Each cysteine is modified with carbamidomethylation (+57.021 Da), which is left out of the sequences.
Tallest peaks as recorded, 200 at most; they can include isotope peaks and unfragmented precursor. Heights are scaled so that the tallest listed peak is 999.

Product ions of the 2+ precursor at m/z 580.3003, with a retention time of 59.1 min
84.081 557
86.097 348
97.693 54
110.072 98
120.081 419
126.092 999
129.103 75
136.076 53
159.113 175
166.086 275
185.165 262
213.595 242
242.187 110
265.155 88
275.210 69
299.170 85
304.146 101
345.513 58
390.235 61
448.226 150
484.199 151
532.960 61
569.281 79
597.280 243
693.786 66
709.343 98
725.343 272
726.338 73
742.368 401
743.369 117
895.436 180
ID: SVCHLQK(ac)VF
Confidence: 99%
Alternative assignments: none in contention
Calculated monoisotopic mass: 1158.5856 Da
Error: +0.4 ppm
Matched intensity: 58%
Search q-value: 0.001
Protein: Annexin A2 (Anxa2, P07356)
Location: 221-229
Termini: one end was not made by the enzyme
Stretches of unproven order: S1-H4
Ions assigned:
imm L/I: 86.097
imm H: 110.072
imm F: 120.081
imm K(ac)-17: 126.092
a2: 159.113
y1: 166.086
y2: 265.155
QK(ac) internal: 299.170
b7(2+): 448.226
b4: 484.199
b5: 597.280
b6: 725.343
b7: 895.436

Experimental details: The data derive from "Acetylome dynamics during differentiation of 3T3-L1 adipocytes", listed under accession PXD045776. Species: Mus musculus. Recorded for this sample: strain: 3T3-L1; material: differentiating adipocyte cells; extract: acetyl-lysine peptide immunoaffinity enrichment. Proteins were proteolysed with trypsin. Instrument used: Q Exactive HF.